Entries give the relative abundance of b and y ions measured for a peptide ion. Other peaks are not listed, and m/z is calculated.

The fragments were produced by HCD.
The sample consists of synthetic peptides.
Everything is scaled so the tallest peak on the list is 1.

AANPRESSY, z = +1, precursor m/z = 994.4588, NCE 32
143.081 / 0.07 (b2) | 257.124 / 0.16 (b3)
510.278 / 0.50 (b5) | 639.321 / 0.40 (b6)
726.353 / 0.16 (b7) | 738.342 / 1.00 (y6)
813.385 / 0.20 (b8) | 852.385 / 0.14 (y7)

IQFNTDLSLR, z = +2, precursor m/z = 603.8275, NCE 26
175.119 / 0.02 (y1) | 242.150 / 0.41 (b2)
375.235 / 0.04 (y3) | 389.218 / 0.04 (b3)
483.256 / 0.01 (y8²⁺) | 488.319 / 0.05 (y4)
547.285 / 0.08 (y9²⁺) | 603.346 / 0.09 (y5)
704.394 / 0.08 (y6) | 818.437 / 0.19 (y7)
965.505 / 1.00 (y8) | 1093.564 / 0.04 (y9)

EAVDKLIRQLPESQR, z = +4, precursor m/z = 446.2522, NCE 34
175.119 / 0.29 (y1) | 195.608 / 0.03 (y3²⁺)
201.087 / 0.05 (b2) | 300.155 / 0.05 (b3)
303.178 / 0.18 (y2) | 308.656 / 0.18 (y5²⁺)
390.210 / 1.00 (y3) | 456.609 / 0.01 (y11³⁺)
463.277 / 0.13 (b8²⁺) | 494.951 / 0.02 (y12³⁺)
507.278 / 0.05 (y8²⁺) | 519.252 / 0.39 (y4)
527.306 / 0.03 (b9²⁺) | 551.653 / 0.02 (y14³⁺)
563.820 / 0.11 (y9²⁺) | 583.848 / 0.02 (b10²⁺)
616.305 / 0.24 (y5) | 620.362 / 0.10 (y10²⁺)
684.410 / 0.05 (y11²⁺) | 741.923 / 0.08 (y12²⁺)

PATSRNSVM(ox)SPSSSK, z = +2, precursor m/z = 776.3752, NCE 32
147.113 / 0.28 (y1) | 169.097 / 0.18 (b2)
234.145 / 0.43 (y2) | 321.177 / 0.45 (y3)
480.732 / 0.15 (b9²⁺) | 505.262 / 1.00 (y5)
513.278 / 0.10 (b5) | 524.248 / 0.15 (b10²⁺)
592.294 / 0.63 (y6) | 616.290 / 0.10 (b12²⁺)
627.321 / 0.16 (b6) | 692.330 / 0.25 (y13²⁺)
714.353 / 0.10 (b7) | 727.849 / 0.23 (y14²⁺)
739.329 / 0.17 (y7) | 813.421 / 0.59 (b8)
960.457 / 0.38 (b9) | 1047.489 / 0.54 (b10)
1231.574 / 0.14 (b12) | 1318.606 / 0.19 (b13)

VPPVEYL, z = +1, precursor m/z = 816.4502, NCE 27
132.102 / 0.06 (y1) | 197.128 / 0.24 (b2)
294.181 / 0.07 (b3) | 393.250 / 0.15 (b4)
424.208 / 0.07 (y3) | 522.292 / 0.16 (b5)
620.329 / 1.00 (y5) | 685.356 / 0.18 (b6)

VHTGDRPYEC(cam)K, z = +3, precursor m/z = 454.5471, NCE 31
147.113 / 0.12 (y1) | 237.135 / 0.46 (b2)
307.143 / 0.27 (y2) | 338.182 / 0.03 (b3)
348.655 / 0.04 (y5²⁺) | 426.705 / 0.10 (y6²⁺)
436.186 / 0.04 (y3) | 510.231 / 0.01 (b5)
512.729 / 0.19 (y8²⁺) | 528.249 / 0.04 (b9²⁺)
563.253 / 1.00 (y9²⁺) | 599.249 / 0.04 (y4)
608.264 / 0.02 (b10²⁺) | 631.783 / 0.13 (y10²⁺)
696.302 / 0.08 (y5) | 1024.452 / 0.03 (y8)
1125.499 / 0.01 (y9)